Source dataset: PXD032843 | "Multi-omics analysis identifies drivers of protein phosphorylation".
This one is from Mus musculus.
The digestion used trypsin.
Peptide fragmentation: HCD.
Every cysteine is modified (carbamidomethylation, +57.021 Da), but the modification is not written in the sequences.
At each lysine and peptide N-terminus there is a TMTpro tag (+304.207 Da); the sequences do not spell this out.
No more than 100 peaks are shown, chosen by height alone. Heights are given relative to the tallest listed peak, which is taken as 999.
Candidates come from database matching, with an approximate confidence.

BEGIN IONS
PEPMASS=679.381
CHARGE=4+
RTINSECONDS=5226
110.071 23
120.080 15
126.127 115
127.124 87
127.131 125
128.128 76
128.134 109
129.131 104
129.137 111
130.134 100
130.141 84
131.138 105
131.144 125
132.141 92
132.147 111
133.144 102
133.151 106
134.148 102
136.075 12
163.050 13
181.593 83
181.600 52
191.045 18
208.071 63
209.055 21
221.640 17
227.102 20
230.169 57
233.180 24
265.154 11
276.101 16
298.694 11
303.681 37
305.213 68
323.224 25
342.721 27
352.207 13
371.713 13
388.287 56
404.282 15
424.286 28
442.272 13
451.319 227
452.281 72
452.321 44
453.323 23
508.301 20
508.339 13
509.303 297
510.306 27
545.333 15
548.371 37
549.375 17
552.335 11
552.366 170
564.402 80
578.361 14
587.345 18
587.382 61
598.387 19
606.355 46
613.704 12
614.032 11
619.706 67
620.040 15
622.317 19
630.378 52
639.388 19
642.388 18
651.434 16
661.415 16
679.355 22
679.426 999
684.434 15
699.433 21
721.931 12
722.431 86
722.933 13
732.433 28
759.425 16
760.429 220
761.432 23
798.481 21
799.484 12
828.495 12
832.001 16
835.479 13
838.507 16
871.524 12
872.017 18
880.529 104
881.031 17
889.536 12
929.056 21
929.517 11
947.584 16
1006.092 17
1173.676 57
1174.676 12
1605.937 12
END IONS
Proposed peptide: FGPPGPPGKPEIS(+79.97)NVTK
Confidence: 99%
Not ruled out: none in contention
Modifications: phosphorylation on S13
Chemical formula: C103[13C]21H200N23[15N]6O35P
Calculated mass: 2713.5026 Da
Backbone bonds with an ion: 10 of 16
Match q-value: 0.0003
Source protein: Titin (Ttn, A2ASS6)
Protein's organism: Mus musculus
Measured neutral mass: 2713.495 Da
Order taken from the database: P4-G5, P7-K9, P10-E11, I12-N14
Peak assignments: 120.080 -> imm. F; 126.127 -> reporter; 127.124 -> reporter; 127.131 -> reporter; 128.128 -> reporter; 128.134 -> reporter; 129.131 -> reporter; 129.137 -> reporter; 130.134 -> reporter; 130.141 -> reporter; 131.138 -> reporter; 131.144 -> reporter; 132.141 -> reporter; 132.147 -> reporter; 133.144 -> reporter; 133.151 -> reporter; 134.148 -> reporter; 227.102 -> int(PE); 305.213 -> intact tag; 424.286 -> a1; 451.319 -> y1; 452.281 -> b1; 452.321 -> y1 isotope; 453.323 -> y1 2nd isotope; 509.303 -> b2; 510.306 -> b2 isotope; 552.366 -> y2; 578.361 -> a3; 587.345 -> y8-H3PO4++; 587.382 -> int(PGK); 606.355 -> b3; 651.434 -> y3; 684.434 -> int(PPGK); 722.431 -> b9++; 722.933 -> b9++ isotope; 732.433 -> a5; 760.429 -> b5; 761.432 -> b5 isotope; 832.001 -> y10-H3PO4++; 835.479 -> b11++; 838.507 -> int(PGPPGK); 880.529 -> y11-H3PO4++; 881.031 -> y11-H3PO4++ isotope; 929.056 -> y12-H3PO4++; 929.517 -> y11++; 947.584 -> y6-H3PO4; 1006.092 -> y14-H3PO4++; 1173.676 -> y8-H3PO4; 1174.676 -> y8-H3PO4 isotope